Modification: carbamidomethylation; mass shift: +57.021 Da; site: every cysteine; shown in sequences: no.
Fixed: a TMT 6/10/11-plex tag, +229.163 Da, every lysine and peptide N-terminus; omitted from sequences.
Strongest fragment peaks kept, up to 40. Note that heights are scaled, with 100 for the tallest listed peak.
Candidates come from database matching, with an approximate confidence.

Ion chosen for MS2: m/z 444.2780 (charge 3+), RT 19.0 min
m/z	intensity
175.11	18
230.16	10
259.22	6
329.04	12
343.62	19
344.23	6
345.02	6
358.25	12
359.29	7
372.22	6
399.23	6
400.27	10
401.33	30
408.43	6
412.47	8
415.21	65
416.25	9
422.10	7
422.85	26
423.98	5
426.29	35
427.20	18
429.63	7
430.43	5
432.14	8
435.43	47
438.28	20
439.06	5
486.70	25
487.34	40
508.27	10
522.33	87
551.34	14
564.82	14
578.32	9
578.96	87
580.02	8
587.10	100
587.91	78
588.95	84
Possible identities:
1. QKEQALR (99%)
PTMs: only the fixed ones
Molecular formula: C52[13C]8H105N15[15N]2O16
Calculated monoisotopic mass: 1329.8134 Da
Precursor mass error: -0.9 ppm
Protein: NF-kappa-B essential modulator (IKBKG, Q9Y6K9)
Position in protein: 117-123
Order taken from the database: K2-E3, Q4-A5
Fragment annotation: 175.11 y1; 358.25 b1; 422.85 b3++; 487.34 y4 or y6++; 522.33 b5++; 578.96 b6++

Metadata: The sample was obtained from Homo sapiens. Recorded for this sample: fraction: 2. enzyme=trypsin. Acquisition details: instrument Orbitrap Fusion Lumos, fragmentation CID. MS2 resolution: low (0.5 m/z tolerance).